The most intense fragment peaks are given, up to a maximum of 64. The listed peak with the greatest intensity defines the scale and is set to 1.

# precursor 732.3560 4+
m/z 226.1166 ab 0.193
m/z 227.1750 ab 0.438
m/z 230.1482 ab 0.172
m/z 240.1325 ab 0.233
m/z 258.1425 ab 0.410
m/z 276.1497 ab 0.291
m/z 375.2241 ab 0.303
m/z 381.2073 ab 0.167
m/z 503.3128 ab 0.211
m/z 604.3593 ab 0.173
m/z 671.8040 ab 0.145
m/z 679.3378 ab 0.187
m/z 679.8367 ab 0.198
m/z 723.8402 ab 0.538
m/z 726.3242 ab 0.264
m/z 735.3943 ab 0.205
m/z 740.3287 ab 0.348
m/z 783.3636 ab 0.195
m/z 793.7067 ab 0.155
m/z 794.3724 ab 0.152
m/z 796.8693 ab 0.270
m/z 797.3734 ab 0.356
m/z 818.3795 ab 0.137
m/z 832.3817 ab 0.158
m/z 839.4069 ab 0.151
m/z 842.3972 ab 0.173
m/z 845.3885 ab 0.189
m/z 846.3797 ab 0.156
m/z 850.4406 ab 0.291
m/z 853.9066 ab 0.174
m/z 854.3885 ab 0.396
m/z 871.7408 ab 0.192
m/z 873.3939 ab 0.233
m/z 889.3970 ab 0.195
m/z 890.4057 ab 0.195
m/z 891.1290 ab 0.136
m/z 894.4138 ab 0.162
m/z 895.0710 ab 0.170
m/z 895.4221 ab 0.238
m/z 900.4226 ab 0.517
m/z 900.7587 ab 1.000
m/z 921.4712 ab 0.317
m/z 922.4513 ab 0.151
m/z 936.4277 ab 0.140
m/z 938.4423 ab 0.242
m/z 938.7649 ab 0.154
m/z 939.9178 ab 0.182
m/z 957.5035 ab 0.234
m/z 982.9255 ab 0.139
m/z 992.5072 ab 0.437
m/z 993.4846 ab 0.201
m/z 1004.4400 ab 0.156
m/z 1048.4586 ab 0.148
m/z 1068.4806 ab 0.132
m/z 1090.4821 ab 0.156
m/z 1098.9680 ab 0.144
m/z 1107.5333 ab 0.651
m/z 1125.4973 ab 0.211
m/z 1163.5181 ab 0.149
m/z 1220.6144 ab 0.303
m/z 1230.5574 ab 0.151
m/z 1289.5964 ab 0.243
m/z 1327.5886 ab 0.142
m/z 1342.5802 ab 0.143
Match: IISSFKN(+0.98)KEDQYDHLDAADMTKVEK (very likely) / IISSFKNKEDQ(+0.98)YDHLDAADMTKVEK (long shot)
Chemical formula: C127H200N32O45S
Error: -4.0 ppm
Intensity explained: 45%
Bond coverage: 18 of 24
From protein: Heat shock 70 kDa protein 4 (HSPA4, P34932)
Neutral mass: 2925.395 Da
Residues whose order the peaks leave open: S4-F5, K6-N7, D10-Q11, Y12-D13, V23-K25
Fragment ions (best match): {"y3": 375.22, "y4": 503.31, "y5": 604.36, "y6": 735.39, "y7": 850.44, "y8": 921.47, "y9": 992.51, "y10": 1107.53, "y11": 1220.61, "y12^2": 679.34, "y14^2": 818.38, "y16^2": 939.92, "y17^2": 1004.44, "y18^2": 1068.48, "y20^3": 793.71, "y22^3": 871.74, "y23^3": 900.76, "y24^3": 938.44, "b2": 227.18, "b14^2": 853.91, "y2-H2O": 258.14, "b14-NH3^2": 845.39, "int TK": 230.15, "y12^2 iso1": 679.84}

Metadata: Origin (species): Homo sapiens. Recorded for this sample: clinical group: rheumatoid arthritis; material: CD14+ monocytes; method: LC-MS/MS Q Exactive. Peptides were produced with trypsin as the protease. For these spectra the fragmentation method was HCD.